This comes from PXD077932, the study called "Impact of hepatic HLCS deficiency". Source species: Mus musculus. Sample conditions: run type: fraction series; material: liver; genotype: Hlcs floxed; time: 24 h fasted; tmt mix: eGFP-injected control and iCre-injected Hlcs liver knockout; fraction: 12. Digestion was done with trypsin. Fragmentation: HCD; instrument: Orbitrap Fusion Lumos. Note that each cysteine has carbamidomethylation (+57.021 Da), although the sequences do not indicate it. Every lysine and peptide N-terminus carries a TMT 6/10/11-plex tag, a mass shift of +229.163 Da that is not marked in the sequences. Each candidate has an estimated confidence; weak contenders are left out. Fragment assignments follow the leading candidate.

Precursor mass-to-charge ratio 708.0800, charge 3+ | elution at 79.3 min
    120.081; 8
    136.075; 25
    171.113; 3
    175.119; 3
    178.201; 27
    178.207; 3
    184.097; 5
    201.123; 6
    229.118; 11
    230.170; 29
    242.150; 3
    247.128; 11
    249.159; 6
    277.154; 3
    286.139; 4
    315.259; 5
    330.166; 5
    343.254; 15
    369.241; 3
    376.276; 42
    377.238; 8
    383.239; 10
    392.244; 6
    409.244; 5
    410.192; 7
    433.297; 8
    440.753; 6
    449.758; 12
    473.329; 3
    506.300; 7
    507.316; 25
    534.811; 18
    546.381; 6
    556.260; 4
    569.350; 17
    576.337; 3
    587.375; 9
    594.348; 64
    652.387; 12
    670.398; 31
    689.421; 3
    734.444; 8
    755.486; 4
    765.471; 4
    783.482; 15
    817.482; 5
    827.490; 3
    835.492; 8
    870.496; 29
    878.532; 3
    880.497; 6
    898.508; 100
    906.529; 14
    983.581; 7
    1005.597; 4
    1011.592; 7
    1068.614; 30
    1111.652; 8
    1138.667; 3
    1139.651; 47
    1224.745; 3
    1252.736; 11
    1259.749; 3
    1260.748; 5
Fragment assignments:
376.276 → y1
507.316 → y2
594.348 → y3
870.496 → y5
983.581 → y6
343.254 → b1
569.350 → b3
670.398 → b4
783.482 → b5
898.508 → b6
1011.592 → b7
1068.614 → b8
1139.651 → b9
1252.736 → b10
576.337 → y3-18
689.421 → y4-18
652.387 → b4-18
765.471 → b5-18
880.497 → b6-18
315.259 → a1
755.486 → a5
1111.652 → a9
1224.745 → a10
171.113 → LG internal
201.123 → LS internal
229.118 → ID internal
242.150 → LGA internal
249.159 → LY-28 internal
277.154 → LY internal
286.139 → DLG internal
330.166 → TID internal
556.260 → PETID internal
136.075 → immonium Y
230.170 → intact tag
Ranked matches:
1) LPETIDLGALYLSMK (99%)
Calculated mass: 2121.2161 Da
Error: +1.0 ppm
Matched intensity: 73%
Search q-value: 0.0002
From protein: Pleckstrin (Plek, Q9JHK5)
Location: 120-134
Observed mass: 2121.218 Da
Order not fixed by the main ion series: P2-E3, Y11-L12